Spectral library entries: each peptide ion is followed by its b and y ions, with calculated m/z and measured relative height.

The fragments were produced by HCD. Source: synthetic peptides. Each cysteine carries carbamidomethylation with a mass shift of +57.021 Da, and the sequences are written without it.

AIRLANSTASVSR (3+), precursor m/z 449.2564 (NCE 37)
175.1190,"30" "y_1+"
185.1284,"9" "b_2+"
262.1510,"26" "y_2+"
320.2005,"1" "b_6++"
341.2296,"22" "b_3+"
361.2194,"26" "y_3+"
363.7165,"1" "b_7++"
448.2514,"100" "y_4+"
454.3136,"13" "b_4+"
519.2885,"98" "y_5+"
525.3508,"31" "b_5+"
581.3204,"3" "y_11++"
620.3362,"17" "y_6+"
639.3937,"40" "b_6+"
707.3682,"6" "y_7+"
726.4257,"9" "b_7+"
827.4734,"2" "b_8+"

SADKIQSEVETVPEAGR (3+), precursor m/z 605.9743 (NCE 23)
159.0764,"2" "b_2+"
265.1401,"20" "y_5++"
303.1775,"2" "y_3+"
314.6743,"2" "y_6++"
402.1983,"2" "b_4+"
429.7194,"1" "y_8++"
430.2114,"5" "b_8++"
479.7456,"6" "b_9++"
515.2824,"2" "b_5+"
529.2729,"100" "y_5+"
544.2669,"8" "b_10++"
594.7908,"15" "b_11++"
628.3413,"7" "y_6+"
643.3409,"6" "b_6+"
644.3250,"3" "b_12++"
729.3890,"13" "y_7+"
730.3730,"3" "b_7+"
829.4232,"2" "y_15++"
858.4316,"9" "y_8+"
859.4156,"12" "b_8+"
957.5000,"2" "y_9+"
958.4840,"7" "b_9+"
1087.5266,"4" "b_10+"
1188.5742,"5" "b_11+"
1287.6427,"4" "b_12+"

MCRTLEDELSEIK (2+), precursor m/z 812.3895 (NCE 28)
147.1128,"30" "y_1+"
260.1969,"35" "y_2+"
389.2395,"10" "y_3+"
476.2715,"12" "y_4+"
574.7574,"10" "b_9++"
589.3555,"8" "y_5+"
718.3981,"10" "y_6+"
791.3539,"10" "b_6+"
906.3808,"37" "b_7+"
1035.4233,"29" "b_8+"
1148.5074,"12" "b_9+"
1235.5394,"11" "b_10+"
1364.5820,"100" "b_11+"
1477.6661,"28" "b_12+"

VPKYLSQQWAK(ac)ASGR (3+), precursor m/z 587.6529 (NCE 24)
197.1284,"7" "b_2+"
232.1404,"4" "y_2+"
280.6612,"12" "y_5++"
316.1797,"14" "y_6++"
319.1725,"22" "y_3+"
390.2096,"50" "y_4+"
408.7343,"7" "b_7++"
409.2194,"28" "y_7++"
472.7636,"19" "b_8++"
473.2487,"11" "y_8++"
488.2867,"7" "b_4+"
560.3151,"78" "y_5+"
565.8033,"27" "b_9++"
601.3218,"19" "b_10++"
631.3522,"100" "y_6+"
686.3746,"11" "b_11++"
688.4028,"3" "b_6+"
718.8677,"4" "y_12++"
721.8932,"3" "b_12++"
782.9152,"25" "y_13++"
816.4614,"14" "b_7+"
817.4315,"72" "y_7+"
831.4415,"42" "y_14++"
944.5200,"31" "b_8+"
945.4901,"23" "y_8+"
1130.5994,"7" "b_9+"
1201.6365,"7" "b_10+"

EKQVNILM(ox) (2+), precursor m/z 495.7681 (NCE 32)
166.0532,"100" "y_1+"
258.1448,"5" "b_2+"
279.1373,"37" "y_2+"
300.1610,"2" "b_5++"
386.2034,"8" "b_3+"
392.2214,"2" "y_3+"
485.2718,"5" "b_4+"
506.2643,"3" "y_4+"
599.3148,"7" "b_5+"
712.3988,"11" "b_6+"
825.4828,"4" "b_7+"

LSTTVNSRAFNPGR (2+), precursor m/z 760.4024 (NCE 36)
175.1190,"100" "y_1+"
201.1234,"35" "b_2+"
232.1404,"5" "y_2+"
329.1932,"80" "y_3+"
403.2187,"5" "b_4+"
443.2361,"24" "y_4+"
452.7410,"8" "y_8++"
559.2967,"8" "y_10++"
590.3045,"26" "y_5+"
609.8206,"14" "y_11++"
660.3444,"8" "y_12++"
661.3416,"54" "y_6+"
703.8604,"18" "y_13++"
859.4632,"19" "b_8+"
930.5003,"5" "b_9+"
1077.5687,"8" "b_10+"
1191.6117,"67" "b_11+"
1345.6859,"30" "b_13+"

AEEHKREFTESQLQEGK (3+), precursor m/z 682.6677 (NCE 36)
147.1128,"31" "y_1+"
201.0870,"48" "b_2+"
204.1343,"100" "y_2+"
330.1296,"3" "b_3+"
333.1768,"38" "y_3+"
376.1959,"4" "b_6++"
440.7172,"3" "b_7++"
461.2354,"23" "y_4+"
467.1885,"17" "b_4+"
514.2514,"15" "b_8++"
564.7753,"16" "b_9++"
574.3195,"28" "y_5+"
595.2834,"9" "b_5+"
629.2966,"27" "b_10++"
672.8126,"33" "b_11++"
702.3781,"8" "y_6+"
726.3599,"17" "y_12++"
736.8419,"73" "b_12++"
789.4101,"36" "y_7+"
790.4073,"37" "y_13++"
793.3839,"40" "b_13++"
857.4132,"14" "b_14++"
858.9368,"30" "y_14++"
880.4272,"3" "b_7+"
918.4527,"17" "y_8+"
921.9345,"6" "b_15++"
923.4581,"19" "y_15++"
950.4452,"3" "b_16++"
1019.5004,"13" "y_9+"
1027.4956,"7" "b_8+"
1257.5858,"10" "b_10+"
1344.6179,"2" "b_11+"
1472.6764,"6" "b_12+"
1585.7605,"2" "b_13+"

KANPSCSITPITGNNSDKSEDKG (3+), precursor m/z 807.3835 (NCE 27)
204.1343,"25" "y_2+"
314.1823,"25" "b_3+"
319.1612,"25" "y_3+"
480.2344,"62" "b_9++"
528.7607,"25" "b_10++"
535.2358,"12" "y_5+"
575.7522,"12" "y_11++"
626.2760,"38" "y_12++"
635.8267,"12" "b_12++"
663.3308,"12" "y_6+"
731.3444,"100" "y_14++"
745.3298,"25" "b_7+"
781.8683,"25" "y_15++"
858.4138,"50" "b_8+"
959.4615,"100" "b_9+"
1051.4946,"12" "b_20++"
1053.9840,"38" "y_20++"
1109.0081,"38" "b_21++"
1150.4971,"25" "y_11+"
1169.5983,"25" "b_11+"
1251.5448,"25" "y_12+"

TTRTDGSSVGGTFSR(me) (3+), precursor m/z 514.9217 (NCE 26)
189.1346,"2" "y_1+"
262.6450,"3" "y_4++"
276.1666,"4" "y_2+"
369.2007,"3" "y_7++"
403.6856,"4" "b_8++"
423.2350,"10" "y_3+"
453.2198,"2" "b_9++"
481.7305,"2" "b_10++"
524.2827,"6" "y_4+"
575.2784,"3" "b_5+"
581.3042,"24" "y_5+"
632.2998,"3" "b_6+"
638.3256,"100" "y_6+"
670.8313,"1" "y_13++"
719.3318,"8" "b_7+"
737.3940,"6" "y_7+"
806.3639,"47" "b_8+"
824.4261,"2" "y_8+"
905.4323,"8" "b_9+"
962.4537,"2" "b_10+"
1019.4752,"1" "b_11+"

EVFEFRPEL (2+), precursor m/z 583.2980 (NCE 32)
132.1019,"4" "y_1+"
229.1183,"23" "b_2+"
358.1973,"12" "y_3+"
376.1867,"3" "b_3+"
469.2425,"7" "y_7++"
514.2984,"24" "y_4+"
661.3668,"97" "y_5+"
790.4094,"69" "y_6+"
808.3988,"3" "b_6+"
937.4778,"100" "y_7+"
1036.5463,"2" "y_8+"